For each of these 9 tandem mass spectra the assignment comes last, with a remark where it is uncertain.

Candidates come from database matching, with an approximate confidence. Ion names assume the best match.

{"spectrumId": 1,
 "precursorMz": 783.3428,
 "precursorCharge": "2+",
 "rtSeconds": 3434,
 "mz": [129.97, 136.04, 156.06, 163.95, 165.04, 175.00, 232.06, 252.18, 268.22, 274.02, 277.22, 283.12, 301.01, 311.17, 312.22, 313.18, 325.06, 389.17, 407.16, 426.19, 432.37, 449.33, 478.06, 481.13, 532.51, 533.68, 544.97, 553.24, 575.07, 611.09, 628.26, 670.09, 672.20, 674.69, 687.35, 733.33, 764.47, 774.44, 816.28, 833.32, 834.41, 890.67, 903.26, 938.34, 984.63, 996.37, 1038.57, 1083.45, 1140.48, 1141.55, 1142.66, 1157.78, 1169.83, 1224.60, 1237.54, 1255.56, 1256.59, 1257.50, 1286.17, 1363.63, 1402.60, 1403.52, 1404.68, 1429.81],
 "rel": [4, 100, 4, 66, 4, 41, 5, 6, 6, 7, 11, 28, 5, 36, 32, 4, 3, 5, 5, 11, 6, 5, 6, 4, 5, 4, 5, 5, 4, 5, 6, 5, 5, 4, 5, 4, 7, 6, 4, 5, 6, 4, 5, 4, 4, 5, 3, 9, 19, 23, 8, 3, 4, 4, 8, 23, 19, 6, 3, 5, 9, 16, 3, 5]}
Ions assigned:
175.00  y1
312.22  y2
833.32  y7
996.37  y8
1083.45  y9
1140.48  y10
1255.56  y11
1402.60  y12
163.95  b1
311.17  b2
426.19  b3
733.33  b6
481.13  y4-NH3
816.28  y7-NH3
1237.54  y11-H2O
553.24  b5-NH3
283.12  a2
1363.63  a12
774.44  prec-H2O 2+
1256.59  y11 iso1
Best candidate: [+26.0157]-HFDGSYSTFGEHR [85%]
Error: +1.0 ppm | Bond coverage: 8 of 12 | Order taken from the database: S7-E11

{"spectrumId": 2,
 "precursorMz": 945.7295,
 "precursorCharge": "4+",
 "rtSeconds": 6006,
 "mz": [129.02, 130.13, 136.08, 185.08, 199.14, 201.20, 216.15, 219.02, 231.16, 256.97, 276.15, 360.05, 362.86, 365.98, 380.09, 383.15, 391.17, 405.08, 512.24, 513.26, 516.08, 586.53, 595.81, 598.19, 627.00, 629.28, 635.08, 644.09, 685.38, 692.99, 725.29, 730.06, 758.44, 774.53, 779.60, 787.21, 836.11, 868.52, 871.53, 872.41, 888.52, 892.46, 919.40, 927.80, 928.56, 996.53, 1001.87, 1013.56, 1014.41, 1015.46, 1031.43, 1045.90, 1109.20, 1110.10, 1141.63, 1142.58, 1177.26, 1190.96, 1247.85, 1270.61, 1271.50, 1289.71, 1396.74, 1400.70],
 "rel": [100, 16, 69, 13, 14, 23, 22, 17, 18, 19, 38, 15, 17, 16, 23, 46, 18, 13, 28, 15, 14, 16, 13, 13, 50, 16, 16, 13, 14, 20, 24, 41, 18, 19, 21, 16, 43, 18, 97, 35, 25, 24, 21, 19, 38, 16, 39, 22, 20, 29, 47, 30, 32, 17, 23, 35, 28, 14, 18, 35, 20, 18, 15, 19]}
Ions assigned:
383.15  y3
512.24  y4
871.53  y7
1031.43  y8
1400.70  y11
276.15  b2
391.17  b3
730.06  b12 2+
779.60  b13 2+
836.11  b14 2+
892.46  b15 2+
1001.87  b17 2+
1109.20  b19 2+
1190.96  b20 2+
129.02  y1-H2O
1270.61  b10-H2O
136.08  Y immonium
872.41  y7 iso1
1271.50  b10-H2O iso1
Best candidate: FKDLGEEH[+57.0215]FKGLVLIAFSQYLQQC[+57.0215]PFDEHVK [40%] / FKDLGEEHFK[+57.0215]GLVLIAFSQYLQQC[+57.0215]PFDEHVK [15%] / FKDLGE[+57.0215]EHFKGLVLIAFSQYLQQC[+57.0215]PFDEHVK [10%] / FKDLGEE[+57.0215]HFKGLVLIAFSQYLQQC[+57.0215]PFDEHVK [10%]

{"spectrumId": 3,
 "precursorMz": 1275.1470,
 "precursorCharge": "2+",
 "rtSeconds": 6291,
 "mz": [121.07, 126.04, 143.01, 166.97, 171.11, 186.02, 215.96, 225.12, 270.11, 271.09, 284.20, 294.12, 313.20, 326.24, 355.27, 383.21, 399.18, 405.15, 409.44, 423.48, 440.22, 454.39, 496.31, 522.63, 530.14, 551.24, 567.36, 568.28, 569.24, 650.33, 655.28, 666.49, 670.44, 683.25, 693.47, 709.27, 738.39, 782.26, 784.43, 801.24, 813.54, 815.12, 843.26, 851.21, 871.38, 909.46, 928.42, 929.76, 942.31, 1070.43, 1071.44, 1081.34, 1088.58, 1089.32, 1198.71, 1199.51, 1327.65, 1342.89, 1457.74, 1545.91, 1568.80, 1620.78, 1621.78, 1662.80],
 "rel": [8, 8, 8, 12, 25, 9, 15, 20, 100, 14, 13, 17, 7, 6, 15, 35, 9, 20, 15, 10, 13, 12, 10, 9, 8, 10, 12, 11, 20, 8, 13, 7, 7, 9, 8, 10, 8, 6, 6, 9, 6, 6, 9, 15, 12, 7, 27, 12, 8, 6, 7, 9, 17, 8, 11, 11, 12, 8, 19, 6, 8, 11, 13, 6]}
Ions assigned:
440.22  y3
569.24  y4
928.42  y7
1088.58  y8
1457.74  y11
1620.78  y12
171.11  b2
270.11  b3
383.21  b4
496.31  b5
567.36  b6
1621.78  b14
551.24  y4-H2O
1070.43  y8-H2O
1071.44  y8-NH3
1327.65  y10-NH3
909.46  y14-H2O 2+
784.43  b8-NH3
143.01  a2
355.27  a4
Best candidate: GLVLIAFSQYLQQC[+57.0215]PFDEH[+57.0215]VK [65%] / GLVLIAFSQYLQQC[+57.0215]PFDEHVK[+57.0215] [5%]

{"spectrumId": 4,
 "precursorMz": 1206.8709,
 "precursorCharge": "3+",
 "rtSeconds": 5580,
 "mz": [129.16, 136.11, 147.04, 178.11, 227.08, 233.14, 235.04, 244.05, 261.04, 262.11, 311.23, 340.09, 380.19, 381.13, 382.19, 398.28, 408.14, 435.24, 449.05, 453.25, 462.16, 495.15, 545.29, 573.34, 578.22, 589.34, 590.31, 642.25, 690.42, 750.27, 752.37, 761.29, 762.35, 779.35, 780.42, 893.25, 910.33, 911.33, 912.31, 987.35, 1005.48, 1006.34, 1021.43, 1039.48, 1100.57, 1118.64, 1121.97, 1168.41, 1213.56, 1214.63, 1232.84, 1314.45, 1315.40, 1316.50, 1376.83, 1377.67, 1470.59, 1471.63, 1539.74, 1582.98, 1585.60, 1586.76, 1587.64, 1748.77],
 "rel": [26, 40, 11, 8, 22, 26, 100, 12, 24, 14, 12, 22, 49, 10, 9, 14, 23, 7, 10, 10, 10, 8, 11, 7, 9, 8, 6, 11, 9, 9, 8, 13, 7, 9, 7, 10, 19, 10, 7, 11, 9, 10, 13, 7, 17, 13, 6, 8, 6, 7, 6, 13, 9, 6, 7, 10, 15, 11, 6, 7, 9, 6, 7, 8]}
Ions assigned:
147.04  y1
462.16  y4
750.27  y6
910.33  y7
1039.48  y8
1314.45  y10
1470.59  y12
1585.60  y13
1748.77  y14
235.04  b2
398.28  b3
545.29  b4
779.35  b6
1005.48  b8
1118.64  b9
129.16  y1-H2O
244.05  y2-H2O
573.34  y5-NH3
893.25  y7-NH3
1021.43  y8-H2O
380.19  b3-H2O
690.42  b5-H2O
761.29  b6-H2O
1100.57  b9-H2O
1213.56  b10-H2O
1376.83  b11-H2O
1539.74  b12-H2O
136.11  Y immonium
381.13  b3-H2O iso1
762.35  b6-H2O iso1
911.33  y7 iso1
1315.40  y10 iso1
1471.63  y12 iso1
1586.76  y13 iso1
Best candidate: HPYFYAPELLYYANKYN[+0.9840]GVFQEC[+57.0215]C[+57.0215]QAEDK [80%] / HPYFYAPELLYYANKYNGVFQ[+0.9840]EC[+57.0215]C[+57.0215]QAEDK [15%]

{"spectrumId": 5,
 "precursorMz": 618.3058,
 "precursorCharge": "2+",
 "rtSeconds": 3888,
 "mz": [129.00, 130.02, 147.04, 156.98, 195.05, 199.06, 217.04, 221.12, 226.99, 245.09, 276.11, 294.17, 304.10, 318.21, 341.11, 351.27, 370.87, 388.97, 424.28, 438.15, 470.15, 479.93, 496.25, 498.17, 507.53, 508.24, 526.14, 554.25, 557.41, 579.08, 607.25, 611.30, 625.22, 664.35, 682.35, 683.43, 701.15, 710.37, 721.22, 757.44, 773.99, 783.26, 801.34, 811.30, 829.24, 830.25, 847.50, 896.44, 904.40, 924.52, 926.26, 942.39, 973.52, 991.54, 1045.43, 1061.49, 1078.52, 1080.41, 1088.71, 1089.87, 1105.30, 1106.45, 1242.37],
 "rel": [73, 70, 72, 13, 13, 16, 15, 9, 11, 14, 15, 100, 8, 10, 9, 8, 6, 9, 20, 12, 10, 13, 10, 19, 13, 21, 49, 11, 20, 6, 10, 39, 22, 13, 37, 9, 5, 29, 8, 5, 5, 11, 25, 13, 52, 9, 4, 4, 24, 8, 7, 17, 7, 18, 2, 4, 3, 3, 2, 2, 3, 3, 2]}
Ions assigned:
147.04  y1
294.17  y2
554.25  y4
611.30  y5
710.37  y6
847.50  y7
424.28  y7 2+
904.40  y8
991.54  y9
496.25  y9 2+
1078.52  y10
245.09  b2
388.97  b4
526.14  b5
625.22  b6
682.35  b7
829.24  b8
942.39  b9
129.00  y1-H2O
276.11  y2-H2O
973.52  y9-H2O
226.99  b2-H2O
607.25  b6-H2O
811.30  b8-H2O
924.52  b9-H2O
217.04  a2
304.10  a3
498.17  a5
801.34  a8
683.43  b7 iso1
830.25  b8 iso1
Best candidate: [+42.0106]-DSSGHVGFIFK [90%]
Error: -1.0 ppm | Bond coverage: 10 of 10 | Order taken from the database: none

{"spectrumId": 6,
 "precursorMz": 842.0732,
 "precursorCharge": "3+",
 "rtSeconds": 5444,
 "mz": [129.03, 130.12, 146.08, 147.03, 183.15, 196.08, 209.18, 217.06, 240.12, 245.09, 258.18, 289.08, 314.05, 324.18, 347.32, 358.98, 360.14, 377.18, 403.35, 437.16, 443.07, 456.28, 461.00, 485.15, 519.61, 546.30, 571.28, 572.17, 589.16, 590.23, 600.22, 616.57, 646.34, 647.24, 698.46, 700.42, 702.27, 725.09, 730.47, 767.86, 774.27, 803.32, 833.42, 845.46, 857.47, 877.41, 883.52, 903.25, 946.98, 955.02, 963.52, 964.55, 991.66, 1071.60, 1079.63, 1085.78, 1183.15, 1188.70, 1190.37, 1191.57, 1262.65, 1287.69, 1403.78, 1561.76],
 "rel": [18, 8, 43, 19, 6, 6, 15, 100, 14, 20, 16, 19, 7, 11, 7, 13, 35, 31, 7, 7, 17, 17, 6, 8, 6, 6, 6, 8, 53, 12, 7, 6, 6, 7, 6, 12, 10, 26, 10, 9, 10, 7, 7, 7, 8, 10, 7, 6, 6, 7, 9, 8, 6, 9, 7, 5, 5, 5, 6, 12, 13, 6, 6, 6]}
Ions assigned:
377.18  y3
589.16  y5
702.27  y6
803.32  y7
963.52  y8
1191.57  y10
700.42  y12 2+
774.27  y13 2+
245.09  b2
360.14  b3
730.47  b6
877.41  b7
725.09  b12 2+
1561.76  b13
129.03  y1-H2O
258.18  y2-H2O
571.28  y5-H2O
572.17  y5-NH3
600.22  b5-NH3
217.06  a2
1262.65  b10 or y11
590.23  y5 iso1
Best candidate: [+26.0157]-AFDEKLFTFHADIC[+57.0215]TLPDTEK [85%]
Error: -0.6 ppm | Bond coverage: 13 of 20 | Order taken from the database: A1-F2, E4-L6, H10-A11, P17-D18, T19-K21

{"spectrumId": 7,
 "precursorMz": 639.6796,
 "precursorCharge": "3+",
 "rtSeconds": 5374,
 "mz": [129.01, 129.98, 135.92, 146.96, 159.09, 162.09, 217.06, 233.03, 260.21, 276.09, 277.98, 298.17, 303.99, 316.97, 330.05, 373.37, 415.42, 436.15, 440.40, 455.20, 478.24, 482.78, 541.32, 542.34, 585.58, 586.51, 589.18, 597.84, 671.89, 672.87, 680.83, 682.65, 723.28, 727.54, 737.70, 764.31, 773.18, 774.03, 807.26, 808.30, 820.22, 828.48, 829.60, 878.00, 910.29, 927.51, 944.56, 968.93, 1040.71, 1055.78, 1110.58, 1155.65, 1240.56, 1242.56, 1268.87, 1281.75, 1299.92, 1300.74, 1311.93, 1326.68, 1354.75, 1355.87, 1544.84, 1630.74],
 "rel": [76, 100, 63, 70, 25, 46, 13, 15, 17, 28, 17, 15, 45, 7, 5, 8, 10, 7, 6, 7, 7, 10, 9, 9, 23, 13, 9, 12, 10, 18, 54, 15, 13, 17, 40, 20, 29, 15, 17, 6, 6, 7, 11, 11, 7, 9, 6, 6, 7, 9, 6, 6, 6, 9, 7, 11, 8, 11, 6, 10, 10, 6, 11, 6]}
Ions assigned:
146.96  y1
260.21  y2
373.37  y3
828.48  y7
1299.92  y11
807.26  y13 2+
303.99  b2
680.83  b10 2+
737.70  b11 2+
1544.84  b12
773.18  b12 2+
829.60  b13 2+
129.01  y1-H2O
129.98  y1-NH3
1281.75  y11-H2O
671.89  b10-H2O 2+
820.22  b13-H2O 2+
162.09  a1
276.09  a2
764.31  b12-NH3 2+ or b12-H2O 2+
135.92  Y immonium
159.09  W immonium
Best candidate: [+26.0157]-YNWKENLDRDIALLK [85%]
Error: +0.7 ppm | Bond coverage: 8 of 14 | Order taken from the database: Y1-N2, W3-K4, E5-D8, R9-D10

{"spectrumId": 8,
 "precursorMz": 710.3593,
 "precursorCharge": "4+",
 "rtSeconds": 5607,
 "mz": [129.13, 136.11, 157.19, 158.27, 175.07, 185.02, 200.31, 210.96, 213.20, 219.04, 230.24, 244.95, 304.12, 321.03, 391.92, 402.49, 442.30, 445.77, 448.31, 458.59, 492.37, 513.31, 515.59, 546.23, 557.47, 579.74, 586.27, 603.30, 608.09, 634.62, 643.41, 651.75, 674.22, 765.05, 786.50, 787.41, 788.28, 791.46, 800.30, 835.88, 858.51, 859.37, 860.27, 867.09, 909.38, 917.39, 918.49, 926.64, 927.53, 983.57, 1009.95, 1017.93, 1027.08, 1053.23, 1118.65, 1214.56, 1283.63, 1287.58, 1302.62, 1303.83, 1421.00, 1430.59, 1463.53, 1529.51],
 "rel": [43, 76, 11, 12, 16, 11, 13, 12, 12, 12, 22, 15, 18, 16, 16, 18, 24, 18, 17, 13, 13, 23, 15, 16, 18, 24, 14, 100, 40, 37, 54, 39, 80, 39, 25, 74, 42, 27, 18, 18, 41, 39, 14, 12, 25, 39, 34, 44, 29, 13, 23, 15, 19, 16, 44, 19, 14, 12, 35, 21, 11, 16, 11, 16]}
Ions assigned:
175.07  y1
304.12  y2
603.30  y5
674.22  y6
787.41  y7
858.51  y8
1283.63  y23 2+
230.24  b5 2+
391.92  b8 2+
1302.62  b12
651.75  b12 2+
800.30  b15 2+
917.39  b17 2+
1118.65  b21 2+
157.19  y1-H2O
586.27  y5-NH3
1214.56  b11-NH3
791.46  b15-H2O 2+
546.23  y4 or b6
136.11  Y immonium
788.28  y7 iso1
Best candidate: EGSQGSHVYTK[+57.0215]ALLAYAFALAGNQER [35%] / [+57.0215]-EGSQGSHVYTKALLAYAFALAGNQER [15%] / EGSQGSH[+57.0215]VYTKALLAYAFALAGNQER [15%]

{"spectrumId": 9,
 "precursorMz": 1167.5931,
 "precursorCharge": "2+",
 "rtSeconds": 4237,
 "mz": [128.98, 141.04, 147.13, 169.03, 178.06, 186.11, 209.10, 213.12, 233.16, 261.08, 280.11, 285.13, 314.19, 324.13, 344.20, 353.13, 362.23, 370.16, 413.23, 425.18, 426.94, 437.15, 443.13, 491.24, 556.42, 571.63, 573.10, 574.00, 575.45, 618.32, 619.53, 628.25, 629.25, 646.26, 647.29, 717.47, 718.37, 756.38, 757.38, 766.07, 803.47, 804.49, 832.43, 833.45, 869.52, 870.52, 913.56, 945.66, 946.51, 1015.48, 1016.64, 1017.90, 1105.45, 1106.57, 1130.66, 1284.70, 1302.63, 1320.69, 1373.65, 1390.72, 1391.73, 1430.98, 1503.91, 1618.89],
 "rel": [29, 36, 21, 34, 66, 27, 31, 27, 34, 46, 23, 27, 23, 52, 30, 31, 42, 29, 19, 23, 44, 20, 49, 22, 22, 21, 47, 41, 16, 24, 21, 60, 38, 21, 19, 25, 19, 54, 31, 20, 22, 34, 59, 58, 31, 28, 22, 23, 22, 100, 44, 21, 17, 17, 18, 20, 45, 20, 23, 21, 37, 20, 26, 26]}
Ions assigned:
147.13  y1
573.10  y4
803.47  y6
1015.48  y8
913.56  y15 2+
261.08  b2
362.23  b3
646.26  b5
717.47  b6
832.43  b7
945.66  b8
1105.45  b9
128.98  y1-H2O
370.16  y3-H2O
344.20  b3-H2O
491.24  b4-H2O
628.25  b5-H2O
233.16  a2
618.32  a5
1016.64  y8 iso1
Best candidate: LFTFHADIC[+57.0215]TLPDTEK[+57.0215]QIK [75%]

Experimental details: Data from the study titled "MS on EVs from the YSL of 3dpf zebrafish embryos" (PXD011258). The sample was obtained from Danio rerio. Proteins were proteolysed with trypsin. Spectra were acquired by HCD fragmentation; the instrument was LTQ Orbitrap. Expect fragment mass errors of up to 0.5 m/z.